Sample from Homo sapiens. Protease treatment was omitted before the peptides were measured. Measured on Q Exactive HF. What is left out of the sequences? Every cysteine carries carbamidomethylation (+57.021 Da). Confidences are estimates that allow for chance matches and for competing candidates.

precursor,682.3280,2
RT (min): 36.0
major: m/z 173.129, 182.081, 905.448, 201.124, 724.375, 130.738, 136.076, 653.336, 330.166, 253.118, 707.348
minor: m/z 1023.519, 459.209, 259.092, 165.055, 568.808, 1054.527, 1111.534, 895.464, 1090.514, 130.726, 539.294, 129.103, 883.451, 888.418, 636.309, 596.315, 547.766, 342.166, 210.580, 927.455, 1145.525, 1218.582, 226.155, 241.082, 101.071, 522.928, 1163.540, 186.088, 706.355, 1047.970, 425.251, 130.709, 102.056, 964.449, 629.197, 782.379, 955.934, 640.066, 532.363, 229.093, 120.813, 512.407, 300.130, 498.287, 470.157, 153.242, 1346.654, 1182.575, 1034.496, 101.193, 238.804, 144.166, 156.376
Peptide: SLEEPKQANGGAY - 99%
Chemical formula: C58H90N16O22
Calculated mass: 1362.6416 Da
Error: -0.1 ppm
Matched intensity: 56%
Bond coverage: 6 of 12
Organism: Homo sapiens
Measured neutral mass: 1362.641 Da
Assigned peaks: {"a2": 173.129, "y1": 182.081, "y9": 905.448, "b2": 201.124, "Imm-Y": 136.076, "b3": 330.166, "y2": 253.118, "b4": 459.209, "internal EE": 259.092, "b11": 1111.534, "internal PKQAN": 539.294, "b8": 883.451, "y9-NH3": 888.418, "internal PKQANG": 596.315, "y11-H2O": 1145.525, "internal PK": 226.155, "internal EE-H2O": 241.082, "Imm-Q": 101.071, "y11": 1163.540, "internal AN": 186.088, "internal PKQA": 425.251, "Imm-E": 102.056, "internal NGG": 229.093, "internal ANGG": 300.130, "b12": 1182.575, "y10": 1034.496}